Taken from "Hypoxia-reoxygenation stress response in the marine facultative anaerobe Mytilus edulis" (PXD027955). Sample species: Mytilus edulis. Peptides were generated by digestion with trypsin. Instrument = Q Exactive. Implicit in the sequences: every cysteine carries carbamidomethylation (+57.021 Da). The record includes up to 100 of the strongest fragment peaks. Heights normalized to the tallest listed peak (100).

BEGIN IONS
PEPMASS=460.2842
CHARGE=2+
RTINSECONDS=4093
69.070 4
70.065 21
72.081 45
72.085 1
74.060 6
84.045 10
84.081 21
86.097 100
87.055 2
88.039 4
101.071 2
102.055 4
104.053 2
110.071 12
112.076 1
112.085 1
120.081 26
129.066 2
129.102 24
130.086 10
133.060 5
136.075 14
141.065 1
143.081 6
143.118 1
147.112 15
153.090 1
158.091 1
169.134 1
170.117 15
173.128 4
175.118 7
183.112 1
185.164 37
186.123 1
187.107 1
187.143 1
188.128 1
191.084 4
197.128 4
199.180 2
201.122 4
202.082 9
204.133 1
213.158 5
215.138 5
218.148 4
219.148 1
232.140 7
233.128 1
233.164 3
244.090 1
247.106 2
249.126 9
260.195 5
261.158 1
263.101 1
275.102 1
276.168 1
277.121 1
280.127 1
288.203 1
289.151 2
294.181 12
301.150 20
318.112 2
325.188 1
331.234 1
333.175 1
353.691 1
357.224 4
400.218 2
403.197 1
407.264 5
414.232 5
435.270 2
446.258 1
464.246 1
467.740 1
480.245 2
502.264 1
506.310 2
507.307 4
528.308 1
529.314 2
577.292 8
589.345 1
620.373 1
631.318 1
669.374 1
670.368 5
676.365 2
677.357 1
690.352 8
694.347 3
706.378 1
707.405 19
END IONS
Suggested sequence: LVSNVIFK
Confidence: high
Mods: none | Elemental formula: C44H74N10O11 | Calculated mass: 918.5539 Da | Backbone bonds with an ion: 6 of 7 | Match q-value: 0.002 | Source protein: Uncharacterized protein (MEDL_39259, A0A8S3T2V2) | Location: 64-71 | Neutral mass: 918.554 Da
Fragment ions: 86.097 is Imm-L/I, 72.081 is Imm-V, 185.164 is a2, 120.081 is Imm-F, 129.102 is y1-H2O, 84.081 is Imm-K-NH3, 301.150 is int. VSN, 707.405 is y6, 147.112 is y1, 294.181 is y2, 130.086 is y1-NH3, 202.082 is int. SN, 414.232 is b4, 407.264 is y3, 213.158 is b2, 233.164 is int. IF-CO, 400.218 is int. VSNV, 87.055 is Imm-N, 276.168 is y2-H2O, 261.158 is int. IF, 187.107 is int. VS, 620.373 is y5